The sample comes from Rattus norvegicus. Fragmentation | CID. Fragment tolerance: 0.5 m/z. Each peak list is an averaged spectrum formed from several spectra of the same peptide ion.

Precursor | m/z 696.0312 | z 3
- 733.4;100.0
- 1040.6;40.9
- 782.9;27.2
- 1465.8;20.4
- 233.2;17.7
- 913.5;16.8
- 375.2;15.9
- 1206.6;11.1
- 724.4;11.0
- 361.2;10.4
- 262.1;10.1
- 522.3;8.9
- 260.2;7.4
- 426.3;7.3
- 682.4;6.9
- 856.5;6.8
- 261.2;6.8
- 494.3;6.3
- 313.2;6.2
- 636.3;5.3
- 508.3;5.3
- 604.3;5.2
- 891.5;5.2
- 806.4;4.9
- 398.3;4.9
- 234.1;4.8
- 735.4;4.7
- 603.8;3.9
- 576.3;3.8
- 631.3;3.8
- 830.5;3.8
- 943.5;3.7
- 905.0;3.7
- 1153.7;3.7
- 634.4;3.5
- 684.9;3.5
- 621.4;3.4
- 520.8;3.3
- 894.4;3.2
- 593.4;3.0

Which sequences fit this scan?
FINFVPTNLPHAVTC(cam)DIK - 99%

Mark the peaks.
260.2 y2
636.3 y5
735.4 y6
806.4 y7
943.5 y8
1040.6 y9
520.8 y9++
1153.7 y10
634.4 y11++
684.9 y12++
1465.8 y13
733.4 y13++
782.9 y14++
913.5 y16++
522.3 b4
262.1 b4++
621.4 b5
724.4 y13-H2O++
604.3 b5-NH3
233.2 a2
494.3 a4
593.4 a5
375.2 y3 or b3

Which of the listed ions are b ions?
b4 and b5.

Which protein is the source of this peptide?
Cytochrome P450 2C7 (Cyp2c7, P05179), residues 358 to 375.

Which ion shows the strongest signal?
m/z 733.4 represents y13++, namely the last 13 residues (PTNLPHAVTCDIK), charge 2+.